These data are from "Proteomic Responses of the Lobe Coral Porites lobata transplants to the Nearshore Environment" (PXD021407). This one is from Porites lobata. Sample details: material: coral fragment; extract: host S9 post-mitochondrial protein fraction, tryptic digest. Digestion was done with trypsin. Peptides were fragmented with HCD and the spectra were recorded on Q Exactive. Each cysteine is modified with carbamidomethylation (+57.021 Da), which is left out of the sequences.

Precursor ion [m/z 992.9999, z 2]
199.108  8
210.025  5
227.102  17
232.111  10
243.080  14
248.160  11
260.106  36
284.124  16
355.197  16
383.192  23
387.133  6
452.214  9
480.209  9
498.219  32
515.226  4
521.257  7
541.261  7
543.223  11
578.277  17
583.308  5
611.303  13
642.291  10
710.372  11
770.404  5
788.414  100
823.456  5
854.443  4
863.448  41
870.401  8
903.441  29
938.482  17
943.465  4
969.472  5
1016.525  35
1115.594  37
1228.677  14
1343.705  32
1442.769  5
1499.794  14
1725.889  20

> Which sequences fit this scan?
VCPEGVDIVLDPLGGTDTK, probability 99%

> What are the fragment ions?
199.108 -> internal PE-CO, 227.102 -> internal PE, 232.111 -> a2, 248.160 -> y2, 260.106 -> b2, 284.124 -> internal PEG, 383.192 -> internal PEGV, 387.133 -> internal CPE, 498.219 -> internal PEGVD, 515.226 -> a5, 521.257 -> y5, 541.261 -> internal PLGGTD, 543.223 -> b5, 578.277 -> y6, 611.303 -> internal PEGVDI, 642.291 -> b6, 770.404 -> y8-H2O, 788.414 -> y8, 854.443 -> y17-H2O^2+, 863.448 -> y17^2+, 870.401 -> b8, 903.441 -> y9, 943.465 -> y18^2+, 969.472 -> b9, 1016.525 -> y10, 1115.594 -> y11, 1228.677 -> y12, 1343.705 -> y13, 1442.769 -> y14, 1499.794 -> y15, 1725.889 -> y17

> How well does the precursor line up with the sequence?
We calculate m/z 992.9984, so the error is +1.5 ppm.

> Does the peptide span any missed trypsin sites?
Zero.

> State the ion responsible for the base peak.
You are looking at y8 at m/z 788.414, which corresponds to the last 8 residues (PLGGTDTK), charge 1+.